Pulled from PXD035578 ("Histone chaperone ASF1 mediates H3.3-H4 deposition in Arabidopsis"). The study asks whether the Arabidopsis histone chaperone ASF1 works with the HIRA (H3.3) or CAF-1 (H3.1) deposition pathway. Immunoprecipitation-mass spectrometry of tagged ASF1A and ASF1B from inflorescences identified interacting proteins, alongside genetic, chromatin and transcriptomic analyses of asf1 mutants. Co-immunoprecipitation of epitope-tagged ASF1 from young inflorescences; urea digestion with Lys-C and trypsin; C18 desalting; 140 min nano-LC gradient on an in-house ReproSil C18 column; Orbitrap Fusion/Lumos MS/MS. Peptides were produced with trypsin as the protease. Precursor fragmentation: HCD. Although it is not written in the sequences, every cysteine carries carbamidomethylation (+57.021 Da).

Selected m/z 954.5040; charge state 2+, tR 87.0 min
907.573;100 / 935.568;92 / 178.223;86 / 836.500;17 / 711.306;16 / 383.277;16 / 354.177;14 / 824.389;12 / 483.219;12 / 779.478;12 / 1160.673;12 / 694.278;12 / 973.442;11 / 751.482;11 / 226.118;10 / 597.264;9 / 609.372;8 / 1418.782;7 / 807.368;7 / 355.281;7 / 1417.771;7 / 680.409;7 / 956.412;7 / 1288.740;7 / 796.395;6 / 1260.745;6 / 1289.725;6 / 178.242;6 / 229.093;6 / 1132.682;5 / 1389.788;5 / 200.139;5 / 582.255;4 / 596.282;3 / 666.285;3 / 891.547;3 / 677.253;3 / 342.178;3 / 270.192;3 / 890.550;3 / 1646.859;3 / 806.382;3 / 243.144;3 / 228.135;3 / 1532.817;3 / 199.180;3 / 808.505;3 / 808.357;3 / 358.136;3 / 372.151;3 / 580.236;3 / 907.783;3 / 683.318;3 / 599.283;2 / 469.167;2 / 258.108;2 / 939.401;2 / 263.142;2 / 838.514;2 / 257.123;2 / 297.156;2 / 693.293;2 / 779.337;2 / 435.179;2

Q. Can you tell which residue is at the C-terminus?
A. Methionine (M)

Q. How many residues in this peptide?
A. Peptide length = 17 residues.

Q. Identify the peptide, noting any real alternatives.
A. RIIPEAVGVPQQENNIM
Match probability: 0.99

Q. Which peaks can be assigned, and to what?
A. 228.135: AVG internal; 263.142: y2; 270.192: b2; 342.178: NNI internal; 354.177: PQQ internal; 355.281: a3; 358.136: ENN internal; 372.151: QEN internal; 383.277: b3; 483.219: PQQE internal; 597.264: PQQEN internal; 609.372: b5; 680.409: b6; 711.306: PQQENN internal; 751.482: a7; 779.478: b7; 808.505: a8; 836.500: b8; 907.573: a9; 935.568: b9; 956.412: y8-NH3; 973.442: y8; 1132.682: a11; 1160.673: b11; 1260.745: a12; 1288.740: b12; 1389.788: a13; 1417.771: b13; 1418.782: b13 iso1

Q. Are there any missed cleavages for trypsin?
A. 1: after R1.